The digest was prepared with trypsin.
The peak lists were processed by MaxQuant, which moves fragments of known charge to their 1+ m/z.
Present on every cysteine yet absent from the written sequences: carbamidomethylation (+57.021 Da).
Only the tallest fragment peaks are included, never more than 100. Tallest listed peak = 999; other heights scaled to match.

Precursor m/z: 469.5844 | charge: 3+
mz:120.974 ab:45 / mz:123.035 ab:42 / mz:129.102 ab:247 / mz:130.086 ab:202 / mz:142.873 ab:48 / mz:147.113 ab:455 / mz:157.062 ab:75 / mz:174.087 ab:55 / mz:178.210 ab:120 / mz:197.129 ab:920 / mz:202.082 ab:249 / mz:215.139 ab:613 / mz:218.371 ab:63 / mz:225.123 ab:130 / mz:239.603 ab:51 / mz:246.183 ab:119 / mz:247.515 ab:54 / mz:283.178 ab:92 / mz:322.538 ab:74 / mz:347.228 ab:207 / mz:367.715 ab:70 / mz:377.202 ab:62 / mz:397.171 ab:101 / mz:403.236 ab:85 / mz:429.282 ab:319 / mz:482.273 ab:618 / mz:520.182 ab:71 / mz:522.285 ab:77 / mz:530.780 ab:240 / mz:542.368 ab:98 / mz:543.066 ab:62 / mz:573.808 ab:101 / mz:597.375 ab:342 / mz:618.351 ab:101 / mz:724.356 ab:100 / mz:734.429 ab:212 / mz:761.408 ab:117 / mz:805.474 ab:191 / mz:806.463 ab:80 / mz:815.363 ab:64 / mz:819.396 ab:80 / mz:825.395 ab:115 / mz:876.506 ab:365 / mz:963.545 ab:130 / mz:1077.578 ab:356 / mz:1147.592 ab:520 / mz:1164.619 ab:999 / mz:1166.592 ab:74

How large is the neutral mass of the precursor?
The m/z less the proton mass (1.00728), all multiplied by 3, is 1405.731 Da.

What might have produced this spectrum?
ELSNSAAHHLTVK
Confidence: very strong, 99%

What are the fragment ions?
y1+ = 147.113 | y2+ = 246.183 | y3+ = 347.228 | y5+ = 597.375 | y6+ = 734.429 | y6++ = 367.715 | y7+ = 805.474 | y7++ = 403.236 | y8+ = 876.506 | y9+ = 963.545 | y9++ = 482.273 | y10+ = 1077.578 | y11+ = 1164.619 | y1-H2O+ = 129.102 | y1-NH3+ = 130.086 | y10-NH3++ = 530.780 | y11-NH3+ = 1147.592 | y11-H2O++ = 573.808 | b2-H2O+ = 225.123 | b8-NH3++ = 397.171 | a2+ = 215.139 | internal SN-CO = 174.087 | internal SN = 202.082

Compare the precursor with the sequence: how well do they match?
0.0 ppm, based on a calculated m/z of 469.5844.

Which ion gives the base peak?
Ion y11+ is the peak at m/z 1164.619: the last 11 residues (SNSAAHHLTVK), charge 1+.

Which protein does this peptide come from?
Elongator complex protein 2 (LOC113504443, A0A7E5WQA6, Trichoplusia ni), residues 730 to 742.

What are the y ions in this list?
y1, y2, y3, y5, y6, y7, y8, y9, y10 and y11.